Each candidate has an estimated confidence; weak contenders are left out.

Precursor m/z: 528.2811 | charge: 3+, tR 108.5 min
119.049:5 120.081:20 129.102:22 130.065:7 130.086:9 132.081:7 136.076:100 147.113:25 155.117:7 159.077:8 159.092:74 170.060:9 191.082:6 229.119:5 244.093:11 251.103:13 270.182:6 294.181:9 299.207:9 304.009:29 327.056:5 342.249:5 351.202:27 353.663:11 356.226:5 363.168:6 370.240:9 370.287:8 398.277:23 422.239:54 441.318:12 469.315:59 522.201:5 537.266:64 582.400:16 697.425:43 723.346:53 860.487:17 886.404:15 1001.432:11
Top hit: KGIVALDYWDAGFK, probability 0.99
Cleavages seen: 11 of 13; Neutral mass: 1581.821 Da
Matched peaks:
136.076	Imm-Y
159.092	Imm-W
537.266	y5+
469.315	b5+
422.239	y4+
723.346	y6+
697.425	b7+
351.202	y3+
147.113	y1+
398.277	b4+
129.102	y1-H2O+
120.081	Imm-F
860.487	b8+
582.400	b6+
886.404	y7+
441.318	a5+
353.663	y6-NH3++
1001.432	y8+
244.093	int DAG
294.181	y2+
130.086	y1-NH3+
299.207	b3+
270.182	int GIV
229.119	int LD

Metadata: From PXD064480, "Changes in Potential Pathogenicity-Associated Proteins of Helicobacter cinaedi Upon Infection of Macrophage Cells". The sample was sourced from Helicobacter cinaedi CCUG 18818 = ATCC BAA-847. Bacterial cells lysed in SDS/urea, reduced with DTT, alkylated with iodoacetamide, trypsin digested, StageTip desalted; nanoLC on 50 cm C18 column, Q Exactive HF-X DDA top-15 HCD; Mascot and X! Tandem search. Conditions of this sample: strain: ATCC BAA-847. Digest: trypsin.